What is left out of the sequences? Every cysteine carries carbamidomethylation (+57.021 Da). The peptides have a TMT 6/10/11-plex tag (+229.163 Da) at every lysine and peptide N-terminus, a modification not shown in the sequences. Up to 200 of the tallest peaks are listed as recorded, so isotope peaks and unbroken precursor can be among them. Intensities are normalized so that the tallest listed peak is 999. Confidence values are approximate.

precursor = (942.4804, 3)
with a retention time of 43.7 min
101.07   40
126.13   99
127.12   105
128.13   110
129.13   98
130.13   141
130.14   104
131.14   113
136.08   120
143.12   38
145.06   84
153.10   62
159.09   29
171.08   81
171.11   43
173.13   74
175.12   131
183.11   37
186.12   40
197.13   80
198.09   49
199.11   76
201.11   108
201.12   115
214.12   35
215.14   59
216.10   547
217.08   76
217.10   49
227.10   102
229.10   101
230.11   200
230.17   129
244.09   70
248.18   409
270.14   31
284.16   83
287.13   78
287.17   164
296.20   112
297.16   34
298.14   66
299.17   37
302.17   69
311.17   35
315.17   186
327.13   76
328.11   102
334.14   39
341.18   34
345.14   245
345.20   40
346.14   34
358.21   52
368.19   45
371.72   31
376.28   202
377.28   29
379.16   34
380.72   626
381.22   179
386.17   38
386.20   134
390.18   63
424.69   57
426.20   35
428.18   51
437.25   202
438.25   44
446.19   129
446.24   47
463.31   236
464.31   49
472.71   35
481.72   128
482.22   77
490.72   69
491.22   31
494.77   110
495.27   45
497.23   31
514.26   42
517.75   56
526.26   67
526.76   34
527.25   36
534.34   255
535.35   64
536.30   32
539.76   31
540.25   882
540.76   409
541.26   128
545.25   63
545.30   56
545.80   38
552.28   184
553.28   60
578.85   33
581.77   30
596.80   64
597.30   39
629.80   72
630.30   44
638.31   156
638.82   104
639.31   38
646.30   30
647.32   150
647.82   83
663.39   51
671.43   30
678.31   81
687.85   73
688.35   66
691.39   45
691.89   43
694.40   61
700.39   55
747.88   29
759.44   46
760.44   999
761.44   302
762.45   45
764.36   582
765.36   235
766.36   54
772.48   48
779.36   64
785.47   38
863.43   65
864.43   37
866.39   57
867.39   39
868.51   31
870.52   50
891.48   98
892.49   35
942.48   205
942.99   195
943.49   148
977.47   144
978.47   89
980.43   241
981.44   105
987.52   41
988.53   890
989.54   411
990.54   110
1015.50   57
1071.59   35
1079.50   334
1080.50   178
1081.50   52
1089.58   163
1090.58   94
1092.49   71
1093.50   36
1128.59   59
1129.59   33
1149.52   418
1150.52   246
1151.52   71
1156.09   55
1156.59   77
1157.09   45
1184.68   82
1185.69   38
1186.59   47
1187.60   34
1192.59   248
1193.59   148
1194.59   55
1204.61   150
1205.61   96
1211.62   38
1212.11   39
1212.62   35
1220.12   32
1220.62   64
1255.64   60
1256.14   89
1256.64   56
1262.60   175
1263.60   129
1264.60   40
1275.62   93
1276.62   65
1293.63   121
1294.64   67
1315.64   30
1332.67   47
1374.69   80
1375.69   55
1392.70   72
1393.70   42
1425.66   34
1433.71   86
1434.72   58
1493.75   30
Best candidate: DWM(+15.99)TSNVITVTQDTPMPEASK
Assignment confidence: very high
Modifications: oxidation on M3
Chemical formula: C116[13C]8H199N27[15N]2O41S2
Matched intensity: 44%
Bonds covered: 19 of 20
Source protein: CBS domain-containing protein (DQK91_10005, A0A6P1ZHV5)
Protein positions: 5-25
Organism: Oceanidesulfovibrio marinus
Residues whose order the peaks leave open: W2-M3
Peak labels:
- y1, 376.28
- y2, 463.31
- y3, 534.34
- y4, 663.39
- y5, 760.44
- y5 2+, 380.72
- y6, 891.48
- y6 2+, 446.24
- y7, 988.53
- y7 2+, 494.77
- y8, 1089.58
- y8 2+, 545.30
- y9, 1204.61
- y10, 1332.67
- y11, 1433.71
- b1, 345.20
- b3, 678.31
- b4, 779.36
- b5, 866.39
- b6, 980.43
- b7, 1079.50
- b8, 1192.59
- b9, 1293.63
- b10, 1392.70
- b11, 1493.75
- y5-H2O 2+, 371.72
- y10-NH3, 1315.64
- b8-CH4SO, 1128.59
- b9-H2O, 1275.62
- b10-H2O, 1374.69
- internal TVT-H2O, 284.16
- internal PEA, 298.14
- internal TVT, 302.17
- internal TQD-H2O, 327.13
- internal TQD, 345.14
- internal TQDT, 446.19
- Imm-Q, 101.07
- Imm-W, 159.09
- intact tag, 230.17
- tag reporter, 126.13
- tag reporter, 127.12
- tag reporter, 128.13
- tag reporter, 129.13
- tag reporter, 130.13
- tag reporter, 130.14
- tag reporter, 131.14
- internal TQD iso1, 346.14
- y1 iso1, 377.28
- y5 2+ iso1, 381.22
- y2 iso1, 464.31
- y7 2+ iso1, 495.27
- y3 iso1, 535.35
- y8 2+ iso1, 545.80
- y5 iso1, 761.44
- y5 iso2, 762.45
- b5 iso1, 867.39
- y6 iso1, 892.49
- b6 iso1, 981.44
- y7 iso1, 989.54
- y7 iso2, 990.54
- b7 iso1, 1080.50
- b7 iso2, 1081.50
- y8 iso1, 1090.58
- b8-CH4SO iso1, 1129.59
- b8 iso1, 1193.59
- b8 iso2, 1194.59
- y9 iso1, 1205.61
- b9-H2O iso1, 1276.62
- b9 iso1, 1294.64
- b10-H2O iso1, 1375.69
- b10 iso1, 1393.70
- y11 iso1, 1434.72

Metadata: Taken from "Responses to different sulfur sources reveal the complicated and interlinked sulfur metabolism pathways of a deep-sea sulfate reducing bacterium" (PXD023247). The analysed material came from Oceanidesulfovibrio marinus. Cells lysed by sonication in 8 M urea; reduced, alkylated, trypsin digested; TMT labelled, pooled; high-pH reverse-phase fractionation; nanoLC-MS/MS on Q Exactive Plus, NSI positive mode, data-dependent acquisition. Sample details: run type: fraction series; strain: CS1; material: cells. Digestion protease: trypsin. Acquired on Q Exactive Plus with HCD.